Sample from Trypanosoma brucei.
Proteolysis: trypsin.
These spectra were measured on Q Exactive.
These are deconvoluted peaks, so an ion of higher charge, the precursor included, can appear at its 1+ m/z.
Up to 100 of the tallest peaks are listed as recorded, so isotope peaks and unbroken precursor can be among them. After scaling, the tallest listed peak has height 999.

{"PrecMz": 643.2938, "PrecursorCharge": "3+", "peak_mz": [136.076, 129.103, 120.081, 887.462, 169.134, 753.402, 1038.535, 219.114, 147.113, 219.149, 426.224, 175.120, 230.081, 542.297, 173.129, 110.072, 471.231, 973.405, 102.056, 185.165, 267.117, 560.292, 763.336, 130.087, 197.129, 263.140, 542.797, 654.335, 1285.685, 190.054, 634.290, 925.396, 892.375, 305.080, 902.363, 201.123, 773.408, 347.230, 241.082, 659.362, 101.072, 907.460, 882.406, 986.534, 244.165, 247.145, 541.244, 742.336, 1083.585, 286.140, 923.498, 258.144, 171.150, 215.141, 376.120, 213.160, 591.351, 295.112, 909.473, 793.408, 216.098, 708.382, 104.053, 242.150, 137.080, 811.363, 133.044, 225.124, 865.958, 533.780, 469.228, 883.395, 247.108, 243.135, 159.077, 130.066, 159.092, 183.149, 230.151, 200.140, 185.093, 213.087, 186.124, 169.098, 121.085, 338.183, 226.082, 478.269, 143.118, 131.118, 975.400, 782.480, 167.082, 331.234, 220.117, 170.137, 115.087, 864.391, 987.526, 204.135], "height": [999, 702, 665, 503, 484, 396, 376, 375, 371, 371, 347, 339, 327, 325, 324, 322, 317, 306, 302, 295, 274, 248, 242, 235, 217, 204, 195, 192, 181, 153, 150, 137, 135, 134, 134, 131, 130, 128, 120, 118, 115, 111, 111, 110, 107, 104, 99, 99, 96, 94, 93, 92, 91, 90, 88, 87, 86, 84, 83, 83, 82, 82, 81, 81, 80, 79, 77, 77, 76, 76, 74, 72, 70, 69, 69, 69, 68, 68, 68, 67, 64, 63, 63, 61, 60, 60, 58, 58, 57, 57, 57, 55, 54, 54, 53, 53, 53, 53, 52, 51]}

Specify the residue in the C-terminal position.
K = lysine.

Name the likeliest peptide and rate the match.
ARQDYEEENSDLMSLK, high

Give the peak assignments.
{"147.113": "y1", "347.230": "y3", "478.269": "y4", "591.351": "y5", "793.408": "y7", "907.460": "y8", "471.231": "b4", "634.290": "b5", "763.336": "b6", "892.375": "b7", "129.103": "y1-H2O", "130.087": "y1-NH3", "101.072": "immonium Q", "102.056": "immonium E", "104.053": "immonium M", "136.076": "immonium Y", "137.080": "immonium Y iso1"}

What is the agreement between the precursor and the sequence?
Referenced to the computed m/z of 643.2949, the error is -1.7 ppm.

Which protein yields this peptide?
Uncharacterized protein (Tb07.22O10.860, Q57XK9), residues 503 to 518.